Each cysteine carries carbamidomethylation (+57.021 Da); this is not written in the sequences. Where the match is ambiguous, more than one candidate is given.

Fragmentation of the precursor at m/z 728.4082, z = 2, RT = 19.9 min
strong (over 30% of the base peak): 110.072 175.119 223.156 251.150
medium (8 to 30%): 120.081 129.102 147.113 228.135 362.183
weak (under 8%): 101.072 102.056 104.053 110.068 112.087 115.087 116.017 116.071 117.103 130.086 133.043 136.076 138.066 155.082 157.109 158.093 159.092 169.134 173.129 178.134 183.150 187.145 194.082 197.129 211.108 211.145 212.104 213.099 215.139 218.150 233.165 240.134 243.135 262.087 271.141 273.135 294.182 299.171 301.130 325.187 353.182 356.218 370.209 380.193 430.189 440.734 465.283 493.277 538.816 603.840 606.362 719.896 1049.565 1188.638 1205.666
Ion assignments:
y1+ +R 175.119
y8++ 538.816
y9+ +E 1205.666
b2+ +HL 251.150
b3+ +E 380.193
b4+ +I 493.277
b5+ +I 606.362
y1-H2O+ 157.109
y1-NH3+ 158.093
y9-NH3+ 1188.638
b3-H2O+ 362.183
b7-H2O++ 440.734
a2+ 223.156
a4+ 465.283
parent-NH3++ 719.896
internal LE-CO 215.139
internal IN 228.135
internal LE 243.135
internal LEI 356.218
immonium E 102.056
immonium H 110.072
immonium R-NH3 112.087
immonium Y 136.076
Likeliest peptide: HLEIIYEINRR (99%)
PTMs: none; Elemental formula: C65H106N20O18; Error: +1.7 ppm; Intensity explained: 65%; Bonds covered: 5 of 10; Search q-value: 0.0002; Neutral mass: 1454.802 Da; Order not shown by the fragments: H1-L2, Y6-R10

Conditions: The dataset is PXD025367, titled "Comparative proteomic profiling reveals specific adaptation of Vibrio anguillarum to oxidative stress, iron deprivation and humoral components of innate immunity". The study examines how the fish pathogen Vibrio anguillarum adapts its proteome to conditions mimicking vibriosis: growth phase, oxidative stress, iron limitation and exposure to salmon serum (complement). Cell pellets and secretomes were profiled by label-free proteomics. Conditions of this sample: organism: Vibrio anguillarum. The sample was digested using trypsin. Instrument and fragmentation method: Q Exactive, HCD.